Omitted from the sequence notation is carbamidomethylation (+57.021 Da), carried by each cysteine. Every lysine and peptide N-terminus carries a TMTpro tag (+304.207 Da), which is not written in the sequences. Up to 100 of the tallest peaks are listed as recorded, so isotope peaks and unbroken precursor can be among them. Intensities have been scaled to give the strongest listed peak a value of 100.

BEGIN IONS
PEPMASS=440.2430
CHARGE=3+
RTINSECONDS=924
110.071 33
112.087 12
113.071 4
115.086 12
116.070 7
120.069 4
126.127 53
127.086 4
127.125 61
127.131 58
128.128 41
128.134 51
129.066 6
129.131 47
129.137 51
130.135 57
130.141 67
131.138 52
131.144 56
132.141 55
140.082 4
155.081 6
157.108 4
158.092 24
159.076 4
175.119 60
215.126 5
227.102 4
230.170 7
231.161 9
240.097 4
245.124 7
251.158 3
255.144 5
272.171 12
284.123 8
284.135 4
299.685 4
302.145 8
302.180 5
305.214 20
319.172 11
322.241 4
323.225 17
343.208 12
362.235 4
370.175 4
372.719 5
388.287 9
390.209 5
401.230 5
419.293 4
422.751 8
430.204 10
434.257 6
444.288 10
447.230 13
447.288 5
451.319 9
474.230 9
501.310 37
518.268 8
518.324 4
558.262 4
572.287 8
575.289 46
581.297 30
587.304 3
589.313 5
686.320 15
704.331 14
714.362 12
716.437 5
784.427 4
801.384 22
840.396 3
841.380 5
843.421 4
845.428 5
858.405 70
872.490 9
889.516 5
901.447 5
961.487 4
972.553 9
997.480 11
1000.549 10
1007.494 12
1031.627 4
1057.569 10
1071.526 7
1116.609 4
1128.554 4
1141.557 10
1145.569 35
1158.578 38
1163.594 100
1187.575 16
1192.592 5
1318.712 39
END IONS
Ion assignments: 175.119 (y1 +R) | 319.172 (y3 +GS) | 447.230 (y4 +Q) | 518.268 (y5 +A) | 575.289 (y6 +G) | 704.331 (y7 +E) | 801.384 (y8 +P) | 858.405 (y9 +G) | 231.161 (b1^2 +R) | 372.719 (b4^2 +GPE) | 401.230 (b5^2 +G) | 872.490 (b6 +A) | 1000.549 (b7 +Q) | 1057.569 (b8 +G) | 157.108 (y1-18) | 158.092 (y1-17) | 245.124 (y2-17) | 302.145 (y3-17) | 430.204 (y4-17) | 558.262 (y6-17) | 686.320 (y7-18) | 840.396 (y9-18) | 841.380 (y9-17) | 501.310 (b2-17) | 251.158 (b2-17^2) | 299.685 (b3-17^2) | 784.427 (b5-17) | 972.553 (a7) | 1318.712 (p) | 284.123 (GPE internal) | 112.087 (Imm-R-17) | 305.214 (whole tag) | 126.127 (reporter) | 127.125 (reporter) | 127.131 (reporter) | 128.128 (reporter) | 128.134 (reporter) | 129.131 (reporter) | 129.137 (reporter) | 130.135 (reporter) | 130.141 (reporter) | 131.138 (reporter) | 131.144 (reporter) | 132.141 (reporter)
Peptide candidates:
- RGPEGAQGSR (0.99)
PTMs: only the fixed ones
Chemical formula: C47[13C]7H92N18[15N]2O18
Cleavages seen: 9 of 9
From protein: Collagen alpha-1(II) chain (Col2a1, P28481)
Position in protein: 383-392
Observed mass: 1317.707 Da
Termini: one end was not made by the enzyme
Residues the ladder does not order: none

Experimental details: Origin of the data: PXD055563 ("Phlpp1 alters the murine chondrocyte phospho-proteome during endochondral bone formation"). Organism(s): Mus musculus. Sample details: material: chondrocytes; extract: total protein (unenriched); fraction: 03. enzyme=trypsin. Acquisition was done on Orbitrap Fusion Lumos.